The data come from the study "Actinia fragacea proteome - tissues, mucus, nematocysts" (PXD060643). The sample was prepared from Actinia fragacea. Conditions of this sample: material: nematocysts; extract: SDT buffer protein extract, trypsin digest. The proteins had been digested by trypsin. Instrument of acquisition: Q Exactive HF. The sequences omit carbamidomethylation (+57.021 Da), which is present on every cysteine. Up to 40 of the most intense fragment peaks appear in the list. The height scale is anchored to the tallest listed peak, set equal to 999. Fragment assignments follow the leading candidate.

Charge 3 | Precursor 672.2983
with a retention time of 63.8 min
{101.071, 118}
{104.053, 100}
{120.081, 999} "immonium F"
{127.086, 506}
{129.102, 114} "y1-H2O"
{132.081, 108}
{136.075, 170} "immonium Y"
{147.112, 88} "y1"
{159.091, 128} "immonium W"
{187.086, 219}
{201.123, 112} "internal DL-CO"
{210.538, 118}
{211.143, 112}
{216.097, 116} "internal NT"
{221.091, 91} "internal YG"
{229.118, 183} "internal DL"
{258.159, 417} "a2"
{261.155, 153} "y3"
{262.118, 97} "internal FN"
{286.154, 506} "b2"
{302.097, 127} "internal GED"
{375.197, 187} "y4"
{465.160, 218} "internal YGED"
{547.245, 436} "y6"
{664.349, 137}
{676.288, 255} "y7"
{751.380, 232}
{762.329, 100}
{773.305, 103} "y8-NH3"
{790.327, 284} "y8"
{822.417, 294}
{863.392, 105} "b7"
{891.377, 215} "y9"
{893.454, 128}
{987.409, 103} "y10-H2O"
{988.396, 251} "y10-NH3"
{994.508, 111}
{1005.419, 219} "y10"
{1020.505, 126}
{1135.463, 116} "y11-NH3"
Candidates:
1. VWYGEDLFNTNEGDNGGK	secure, 99%
Formula: C88H123N23O32
Calculated monoisotopic mass: 2013.8704 Da
Mass error: +1.3 ppm
Backbone bonds with an ion: 10 of 17
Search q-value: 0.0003